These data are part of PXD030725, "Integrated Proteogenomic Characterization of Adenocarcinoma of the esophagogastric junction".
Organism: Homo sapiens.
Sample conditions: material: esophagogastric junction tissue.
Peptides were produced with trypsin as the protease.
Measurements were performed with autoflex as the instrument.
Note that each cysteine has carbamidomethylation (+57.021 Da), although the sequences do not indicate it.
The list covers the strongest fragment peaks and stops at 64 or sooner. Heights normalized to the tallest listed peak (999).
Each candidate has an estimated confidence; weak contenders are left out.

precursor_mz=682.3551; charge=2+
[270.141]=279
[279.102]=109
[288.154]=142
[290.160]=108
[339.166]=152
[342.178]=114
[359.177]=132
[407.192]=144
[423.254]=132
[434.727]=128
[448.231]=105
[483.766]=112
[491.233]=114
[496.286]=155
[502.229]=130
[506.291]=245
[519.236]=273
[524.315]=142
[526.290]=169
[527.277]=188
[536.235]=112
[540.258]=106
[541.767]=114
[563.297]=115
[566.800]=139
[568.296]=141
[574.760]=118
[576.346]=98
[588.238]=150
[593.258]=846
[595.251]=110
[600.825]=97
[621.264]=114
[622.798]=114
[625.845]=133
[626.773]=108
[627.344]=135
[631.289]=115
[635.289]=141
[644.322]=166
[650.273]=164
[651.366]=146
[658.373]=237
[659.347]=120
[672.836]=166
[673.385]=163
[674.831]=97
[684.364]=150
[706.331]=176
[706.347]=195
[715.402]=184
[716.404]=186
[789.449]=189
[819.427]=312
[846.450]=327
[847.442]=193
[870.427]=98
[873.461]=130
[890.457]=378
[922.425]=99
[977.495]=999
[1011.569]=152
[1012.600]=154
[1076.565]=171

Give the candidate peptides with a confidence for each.
SSLVSALLGEMEK, probability 99%

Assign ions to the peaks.
407.192 y3; 536.235 y4; 593.258 y5; 706.347 y6; 819.427 y7; 890.457 y8; 977.495 y9; 1076.565 y10; 288.154 b3; 658.373 b7; 270.141 b3-H2O; 527.277 b6-H2O

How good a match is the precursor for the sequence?
A theoretical m/z of 682.3605 puts the error at -7.9 ppm.

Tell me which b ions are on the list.
b3 and b7.

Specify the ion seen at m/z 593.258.
The ion observed at m/z 593.258 is y5. It represents the last 5 residues (GEMEK), charge 1+.